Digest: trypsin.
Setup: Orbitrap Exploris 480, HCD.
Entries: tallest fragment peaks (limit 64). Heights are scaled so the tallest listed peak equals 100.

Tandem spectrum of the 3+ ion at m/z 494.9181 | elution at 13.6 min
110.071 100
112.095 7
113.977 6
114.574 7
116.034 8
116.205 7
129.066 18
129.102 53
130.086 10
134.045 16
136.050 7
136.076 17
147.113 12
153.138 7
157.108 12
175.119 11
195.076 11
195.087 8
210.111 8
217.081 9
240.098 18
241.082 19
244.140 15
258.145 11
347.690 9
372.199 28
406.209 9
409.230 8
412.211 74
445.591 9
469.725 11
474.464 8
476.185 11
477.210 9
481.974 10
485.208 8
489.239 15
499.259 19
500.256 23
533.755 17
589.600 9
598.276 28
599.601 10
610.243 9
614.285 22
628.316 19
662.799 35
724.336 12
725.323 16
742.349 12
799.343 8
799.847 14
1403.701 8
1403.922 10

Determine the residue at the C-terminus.
Lysine, written K.

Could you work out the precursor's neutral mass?
Applying (m/z − 1.00728) × 3 yields 1481.732 Da.

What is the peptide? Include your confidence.
RSQQQLQDSHQK - secure, 99%

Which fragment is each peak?
110.07: Imm-H; 129.10: y1-H2O; 130.09: y1-NH3; 147.11: y1; 244.14: b2; 258.15: y2-NH3; 372.20: b3; 489.24: parent-NH3 3+; 499.26: y4; 500.26: b4; 614.29: y5; 628.32: b5; 724.34: y6-H2O; 725.32: y6-NH3; 742.35: y6

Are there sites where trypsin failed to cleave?
Number missed: 1, directly after R1.

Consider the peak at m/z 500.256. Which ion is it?
m/z 500.256: b4, the first 4 residues (RSQQ), charge 1+.

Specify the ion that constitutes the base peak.
The annotation at m/z 110.071 is Imm-H, which stands for the immonium ion of histidine.

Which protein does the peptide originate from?
Glycinin G5 (GY5, P04347, Glycine max), residues 126 to 137; number of other genes with the same peptide: 1.